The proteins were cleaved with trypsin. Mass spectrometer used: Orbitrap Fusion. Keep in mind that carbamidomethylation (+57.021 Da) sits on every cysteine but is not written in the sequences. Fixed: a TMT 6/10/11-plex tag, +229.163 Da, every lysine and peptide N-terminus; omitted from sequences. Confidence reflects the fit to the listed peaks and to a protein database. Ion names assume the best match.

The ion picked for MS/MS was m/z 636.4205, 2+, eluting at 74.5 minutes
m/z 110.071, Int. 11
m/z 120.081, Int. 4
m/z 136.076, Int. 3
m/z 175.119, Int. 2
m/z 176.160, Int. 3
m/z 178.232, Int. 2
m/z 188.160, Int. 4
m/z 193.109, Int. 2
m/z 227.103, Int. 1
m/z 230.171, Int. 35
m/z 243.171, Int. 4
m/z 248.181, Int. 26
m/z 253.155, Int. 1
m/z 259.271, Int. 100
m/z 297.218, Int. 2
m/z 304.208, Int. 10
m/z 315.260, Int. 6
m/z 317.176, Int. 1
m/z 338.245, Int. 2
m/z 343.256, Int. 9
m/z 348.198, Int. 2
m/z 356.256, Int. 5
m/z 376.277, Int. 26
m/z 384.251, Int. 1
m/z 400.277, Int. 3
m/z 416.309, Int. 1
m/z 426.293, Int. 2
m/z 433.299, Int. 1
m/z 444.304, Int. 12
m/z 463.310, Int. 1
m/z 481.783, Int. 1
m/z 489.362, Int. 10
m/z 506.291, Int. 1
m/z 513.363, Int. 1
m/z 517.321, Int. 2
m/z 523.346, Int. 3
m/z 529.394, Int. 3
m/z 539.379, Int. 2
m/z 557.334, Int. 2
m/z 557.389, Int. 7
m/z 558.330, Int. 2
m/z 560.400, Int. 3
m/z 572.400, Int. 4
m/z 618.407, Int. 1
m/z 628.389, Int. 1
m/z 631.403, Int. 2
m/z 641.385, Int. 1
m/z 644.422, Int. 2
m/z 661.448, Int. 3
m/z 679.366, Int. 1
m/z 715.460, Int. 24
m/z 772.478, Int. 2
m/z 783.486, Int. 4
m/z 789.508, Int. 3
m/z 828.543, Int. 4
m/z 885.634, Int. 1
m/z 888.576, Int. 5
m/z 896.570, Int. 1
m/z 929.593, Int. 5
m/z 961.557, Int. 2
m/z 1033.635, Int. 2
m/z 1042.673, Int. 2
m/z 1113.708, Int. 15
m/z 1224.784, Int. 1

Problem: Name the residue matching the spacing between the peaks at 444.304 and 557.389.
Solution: The residue matching the gap of 113.085 is leucine or isoleucine (L/I), residue mass 113.084.

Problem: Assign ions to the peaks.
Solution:
- 376.277: y1
- 489.362: y2
- 618.407: y3
- 715.460: y4
- 828.543: y5
- 929.593: y6
- 343.256: b1
- 444.304: b2
- 557.389: b3
- 783.486: b5
- 896.570: b6
- 426.293: b2-H2O
- 539.379: b3-H2O
- 315.260: a1
- 416.309: a2
- 529.394: a3
- 230.171: whole tag

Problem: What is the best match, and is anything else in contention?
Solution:
1. LTLPELK | secure

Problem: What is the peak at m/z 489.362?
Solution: m/z 489.362 is y2: the last 2 residues (LK), charge 1+.

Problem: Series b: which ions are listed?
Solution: b1, b2, b3, b5 and b6.